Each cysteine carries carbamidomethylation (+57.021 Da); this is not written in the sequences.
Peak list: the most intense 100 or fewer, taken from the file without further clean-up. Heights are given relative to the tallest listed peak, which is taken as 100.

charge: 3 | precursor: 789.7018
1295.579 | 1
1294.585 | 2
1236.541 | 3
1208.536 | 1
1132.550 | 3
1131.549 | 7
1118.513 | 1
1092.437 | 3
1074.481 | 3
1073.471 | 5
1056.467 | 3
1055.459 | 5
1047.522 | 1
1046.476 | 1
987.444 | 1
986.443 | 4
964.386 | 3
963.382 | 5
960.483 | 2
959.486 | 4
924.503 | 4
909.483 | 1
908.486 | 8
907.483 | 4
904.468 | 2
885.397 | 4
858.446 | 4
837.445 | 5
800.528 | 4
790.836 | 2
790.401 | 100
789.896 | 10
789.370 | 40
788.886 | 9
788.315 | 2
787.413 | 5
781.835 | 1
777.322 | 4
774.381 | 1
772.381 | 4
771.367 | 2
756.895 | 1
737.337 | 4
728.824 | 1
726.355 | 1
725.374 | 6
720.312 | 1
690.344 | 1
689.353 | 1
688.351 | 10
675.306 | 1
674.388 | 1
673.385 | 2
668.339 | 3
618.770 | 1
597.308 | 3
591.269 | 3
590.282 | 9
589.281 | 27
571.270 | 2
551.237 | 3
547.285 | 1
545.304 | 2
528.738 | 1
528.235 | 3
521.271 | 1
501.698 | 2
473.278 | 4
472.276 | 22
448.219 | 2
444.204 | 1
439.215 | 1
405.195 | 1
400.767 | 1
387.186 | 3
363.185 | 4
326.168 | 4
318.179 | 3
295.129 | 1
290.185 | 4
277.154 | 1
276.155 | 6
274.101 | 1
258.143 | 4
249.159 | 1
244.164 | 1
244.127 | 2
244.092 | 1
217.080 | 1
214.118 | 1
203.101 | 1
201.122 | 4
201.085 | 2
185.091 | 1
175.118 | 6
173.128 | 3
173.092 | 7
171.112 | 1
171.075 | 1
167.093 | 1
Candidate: RPGASQAGCTSYGDTAVVPSEEK
Assignment confidence: confident
Modifications: only the fixed ones
Chemical formula: C97H155N29O38S
Monoisotopic mass: 2366.0809 Da
Explained intensity: 35%
Backbone bonds with an ion: 14 of 22
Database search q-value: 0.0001
Protein: Rho GTPase-activating protein 32 (Arhgap32, Q811P8)
Organism: Mus musculus
Precursor neutral mass: 2366.084 Da
Order not fixed by the main ion series: R1-Q6, G13-D14, P19-S20, E22-K23
Peak labels: 276.16 y2; 405.20 y3; 203.10 y3++; 589.28 y5; 688.35 y6; 787.41 y7; 858.45 y8; 959.49 y9; 1131.55 y11; 1294.59 y12; 597.31 b6; 668.34 b7; 725.37 b8; 363.19 b8++; 885.40 b9; 986.44 b10; 1073.47 b11; 1236.54 b12; 618.77 b12++; 1046.48 b21++; 258.14 y2-H2O; 387.19 y3-H2O; 571.27 y5-H2O; 326.17 b7-NH3++; 1055.46 b11-H2O; 528.24 b11-H2O++; 781.84 b16-H2O++; 1208.54 a12; 171.11 internal AV; 173.09 internal TA; 185.09 internal PS; 217.08 internal DT; 274.10 internal GDT; 528.74 b11-H2O++ iso1; 590.28 y5 iso1; 689.35 y6 iso1; 960.48 y9 iso1; 987.44 b10 iso1; 1056.47 b11-H2O iso1; 1074.48 b11 iso1; 1132.55 y11 iso1; 1295.58 y12 iso1

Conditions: In terms of species, the sample is from Mus musculus. Sample conditions: genotype: wild type. Protease: trypsin. The instrument in this experiment was Q Exactive Plus; ions were fragmented by HCD.